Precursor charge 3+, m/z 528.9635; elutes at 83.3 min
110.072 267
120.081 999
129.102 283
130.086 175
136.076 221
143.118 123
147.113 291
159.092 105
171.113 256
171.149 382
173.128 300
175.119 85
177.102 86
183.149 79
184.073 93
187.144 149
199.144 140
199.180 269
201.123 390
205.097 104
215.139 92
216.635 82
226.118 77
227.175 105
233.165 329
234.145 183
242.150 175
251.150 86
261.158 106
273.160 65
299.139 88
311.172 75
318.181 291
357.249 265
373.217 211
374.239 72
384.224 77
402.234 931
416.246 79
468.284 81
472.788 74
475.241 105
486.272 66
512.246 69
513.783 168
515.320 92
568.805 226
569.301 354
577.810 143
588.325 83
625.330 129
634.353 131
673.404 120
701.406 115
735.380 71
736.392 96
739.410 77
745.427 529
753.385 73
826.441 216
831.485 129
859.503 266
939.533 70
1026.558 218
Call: LGFIQSLSSHIPASK [secure, 99%]
Theoretical neutral mass: 1583.8671 Da
Precursor mass error: +1.0 ppm
Bonds covered: 12 of 14
Protein match: Thioesterase/thiol ester dehydrase-isomerase (A0A0F7SVM4)
Taxon: Phaffia rhodozyma
Order taken from the database: S9-H10, P12-A13
Ions assigned:
imm H: 110.072
imm F: 120.081
y1-H2O: 129.102
y1-NH3: 130.086
a2: 143.118
y1: 147.113
b2: 171.113
internal SL-CO: 173.128
internal GF-CO: 177.102
internal SL: 201.123
internal GF: 205.097
internal FI-CO: 233.165
y2: 234.145
internal IQ: 242.150
internal HI: 251.150
internal FI: 261.158
b3: 318.181
y4-H2O: 384.224
y4: 402.234
y10^2: 513.783
y5: 515.320
y11-H2O^2: 568.805
y11-NH3^2: 569.301
y11^2: 577.810
y12^2: 634.353
y14^2: 736.392
y7: 739.410
y8: 826.441
y9: 939.533
y10: 1026.558

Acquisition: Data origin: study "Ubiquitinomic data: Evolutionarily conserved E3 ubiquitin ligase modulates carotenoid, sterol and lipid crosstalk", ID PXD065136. The sample was obtained from Phaffia rhodozyma. Sample conditions: strain: CBS 6938; material: cells; time: 12 h culture; extract: K-ε-GG ubiquitin remnant peptide enrichment. The enzyme used for digestion was trypsin. How were the spectra acquired? On Q Exactive HF-X, using HCD.